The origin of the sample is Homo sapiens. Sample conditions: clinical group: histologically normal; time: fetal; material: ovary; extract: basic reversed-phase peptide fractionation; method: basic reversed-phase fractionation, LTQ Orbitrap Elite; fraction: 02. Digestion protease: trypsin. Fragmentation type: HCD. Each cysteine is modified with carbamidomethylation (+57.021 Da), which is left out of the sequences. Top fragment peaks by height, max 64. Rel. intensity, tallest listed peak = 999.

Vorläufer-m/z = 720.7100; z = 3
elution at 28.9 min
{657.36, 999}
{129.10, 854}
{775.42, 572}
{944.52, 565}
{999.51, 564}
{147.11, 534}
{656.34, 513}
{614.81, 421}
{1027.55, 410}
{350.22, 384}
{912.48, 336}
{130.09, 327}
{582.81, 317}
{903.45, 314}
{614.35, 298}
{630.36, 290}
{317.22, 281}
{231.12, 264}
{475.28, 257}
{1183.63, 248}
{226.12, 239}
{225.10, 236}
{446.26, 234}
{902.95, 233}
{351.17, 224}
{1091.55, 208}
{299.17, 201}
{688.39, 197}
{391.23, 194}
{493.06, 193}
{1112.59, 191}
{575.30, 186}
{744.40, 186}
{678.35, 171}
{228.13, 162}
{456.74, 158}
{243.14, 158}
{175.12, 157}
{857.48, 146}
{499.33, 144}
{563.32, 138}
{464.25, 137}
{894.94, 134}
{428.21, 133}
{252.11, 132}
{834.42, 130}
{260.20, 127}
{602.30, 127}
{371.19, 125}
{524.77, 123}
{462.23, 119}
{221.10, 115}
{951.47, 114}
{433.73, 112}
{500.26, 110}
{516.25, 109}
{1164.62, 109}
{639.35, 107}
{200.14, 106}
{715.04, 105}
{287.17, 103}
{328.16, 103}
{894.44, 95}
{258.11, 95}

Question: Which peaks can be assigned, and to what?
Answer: 147.11 y1; 260.20 y2; 317.22 y3; 446.26 y4; 575.30 y5; 688.39 y6; 775.42 y7; 912.48 y8; 456.74 y8++; 999.51 y9; 500.26 y9++; 1112.59 y10; 1183.63 y11; 834.42 y15++; 902.95 y16++; 602.30 y16+++; 228.13 b2; 524.77 b9++; 129.10 y1-H2O; 130.09 y1-NH3; 894.44 y16-NH3++; 475.28 b4-H2O; 516.25 b9-NH3++; 200.14 a2; 715.04 p-NH3+++; 328.16 internal-QQA; 894.94 y16-NH3++ 13C; 903.45 y16++ 13C

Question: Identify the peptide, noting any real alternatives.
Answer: INKHNNQQALSHSIEEGLK
Confidence: high, 99%